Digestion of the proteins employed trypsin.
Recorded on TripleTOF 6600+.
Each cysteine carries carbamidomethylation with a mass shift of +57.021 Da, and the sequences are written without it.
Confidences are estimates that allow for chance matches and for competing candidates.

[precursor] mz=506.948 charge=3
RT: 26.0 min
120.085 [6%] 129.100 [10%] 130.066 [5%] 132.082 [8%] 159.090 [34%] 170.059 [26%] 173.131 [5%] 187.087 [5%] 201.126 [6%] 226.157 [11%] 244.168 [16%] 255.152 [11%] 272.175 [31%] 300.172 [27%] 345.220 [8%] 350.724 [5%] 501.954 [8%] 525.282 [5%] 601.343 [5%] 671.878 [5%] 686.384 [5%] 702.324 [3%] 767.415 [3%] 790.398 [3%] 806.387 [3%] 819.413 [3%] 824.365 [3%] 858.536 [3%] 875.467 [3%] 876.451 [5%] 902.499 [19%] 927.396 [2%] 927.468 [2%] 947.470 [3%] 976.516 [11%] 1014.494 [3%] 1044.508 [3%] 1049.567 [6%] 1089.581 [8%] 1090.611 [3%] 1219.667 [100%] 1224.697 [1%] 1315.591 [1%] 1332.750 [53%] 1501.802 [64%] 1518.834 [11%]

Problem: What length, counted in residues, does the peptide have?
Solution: Length: 13 residues.

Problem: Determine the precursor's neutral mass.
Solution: 1517.822 Da, calculated as (m/z − 1.00728) × 3.

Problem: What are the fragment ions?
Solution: 159.090 -> Imm-W, 226.157 -> y2-H2O, 244.168 -> y2, 272.175 -> a2, 300.172 -> b2, 345.220 -> y3, 350.724 -> y6^2, 525.282 -> y9^2, 601.343 -> y11-H2O^2, 819.413 -> b7, 902.499 -> y8, 1044.508 -> b9-NH3, 1049.567 -> y9, 1219.667 -> y11, 1332.750 -> y12, 1518.834 -> p

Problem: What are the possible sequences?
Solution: WLGLFSDKNITPK
Est. probability: 99%
Other candidates: -

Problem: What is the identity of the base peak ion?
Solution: The peak at m/z 1219.667 comes from y11, that is, the last 11 residues (GLFSDKNITPK), charge 1+.

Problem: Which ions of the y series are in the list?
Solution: y2, y3, y6, y8, y9, y11 and y12.

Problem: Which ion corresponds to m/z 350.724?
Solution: Peak at m/z 350.724, assigned y6^2: the last 6 residues (KNITPK), charge 2+.

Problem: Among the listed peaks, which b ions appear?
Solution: b2 and b7.